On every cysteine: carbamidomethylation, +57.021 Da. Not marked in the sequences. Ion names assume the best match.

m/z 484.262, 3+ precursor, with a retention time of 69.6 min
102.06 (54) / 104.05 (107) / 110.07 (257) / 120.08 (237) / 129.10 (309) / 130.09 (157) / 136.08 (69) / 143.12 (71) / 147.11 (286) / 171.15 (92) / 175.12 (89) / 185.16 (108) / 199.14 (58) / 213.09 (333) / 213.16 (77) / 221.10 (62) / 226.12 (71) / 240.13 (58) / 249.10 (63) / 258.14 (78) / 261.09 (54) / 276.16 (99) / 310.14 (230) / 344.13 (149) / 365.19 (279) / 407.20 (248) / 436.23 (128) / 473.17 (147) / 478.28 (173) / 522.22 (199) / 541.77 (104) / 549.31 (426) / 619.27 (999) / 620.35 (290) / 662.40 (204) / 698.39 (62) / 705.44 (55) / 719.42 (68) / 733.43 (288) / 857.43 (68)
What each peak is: y1+ +K at 147.11; y2+ +E at 276.16; y3+ +M at 407.20; y4+ +D at 522.22; y5+ +P at 619.27; y5++ at 310.14; b3+ +LNH at 365.19; b4+ +I at 478.28; b5+ +A at 549.31; b6+ +I at 662.40; b7+ +A at 733.43; y1-H2O+ at 129.10; y1-NH3+ at 130.09; y2-H2O+ at 258.14; a7+ at 705.44; internal PD at 213.09; internal ME at 261.09; internal PDM at 344.13; internal NHIA at 436.23; internal PDME at 473.17; immonium E at 102.06; immonium M at 104.05; immonium H at 110.07
Likeliest peptide: LNHIAIAVPDMEK (near certain, 99%)
PTMs: none; Elemental formula: C64H107N17O19S; Calculated mass: 1449.7650 Da; Share of listed intensity explained: 76%; From protein: Methylmalonyl-CoA epimerase, mitochondrial (mcee, A0A8P4GB50); Position in protein: 45-57; Order not shown by the fragments: L1-H3

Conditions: The material is from Dicentrarchus labrax. Sample details: material: liver; time: 85 days of feeding. Proteolysis was carried out with trypsin. MS used: Q Exactive.